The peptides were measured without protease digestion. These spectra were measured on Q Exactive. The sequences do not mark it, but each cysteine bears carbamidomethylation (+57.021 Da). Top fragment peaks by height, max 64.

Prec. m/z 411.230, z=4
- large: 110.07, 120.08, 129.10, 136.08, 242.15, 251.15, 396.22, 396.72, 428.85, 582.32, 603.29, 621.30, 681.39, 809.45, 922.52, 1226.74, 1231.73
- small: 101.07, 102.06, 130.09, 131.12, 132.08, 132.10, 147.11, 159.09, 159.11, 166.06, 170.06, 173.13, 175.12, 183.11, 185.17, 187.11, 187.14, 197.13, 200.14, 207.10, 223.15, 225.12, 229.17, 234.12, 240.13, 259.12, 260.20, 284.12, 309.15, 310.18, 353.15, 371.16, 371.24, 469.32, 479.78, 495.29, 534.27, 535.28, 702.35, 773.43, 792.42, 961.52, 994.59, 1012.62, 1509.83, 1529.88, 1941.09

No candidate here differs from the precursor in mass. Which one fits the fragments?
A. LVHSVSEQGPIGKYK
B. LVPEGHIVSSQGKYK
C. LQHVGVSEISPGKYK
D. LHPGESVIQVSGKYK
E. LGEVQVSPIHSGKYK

D; LHPGESVIQVSGKYK. Matching b and y ions: 3 for A, 3 for B, 4 for C, 10 for D and 4 for E.

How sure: confident
Peak identities:
m/z 129.10: y1-H2O+
m/z 681.39: y6+
m/z 251.15: b2+
m/z 582.32: y5+
m/z 110.07: H immonium
m/z 136.08: Y immonium
m/z 809.45: y7+
m/z 396.72: y7-NH3++
m/z 242.15: int. IQ
m/z 396.22: y7-H2O++
m/z 621.30: b6+
m/z 603.29: b6-H2O+
m/z 159.11: int. SV-CO
m/z 102.06: E immonium
m/z 147.11: y1+
m/z 371.16: int. PGES
m/z 284.12: int. PGE
m/z 792.42: y7-NH3+
m/z 534.27: b5+
m/z 101.07: Q immonium
m/z 961.52: b9+
m/z 310.18: y2+
m/z 130.09: y1-NH3+
m/z 495.29: y4+
m/z 702.35: b7-H2O+
m/z 187.11: int. SV
m/z 223.15: a2+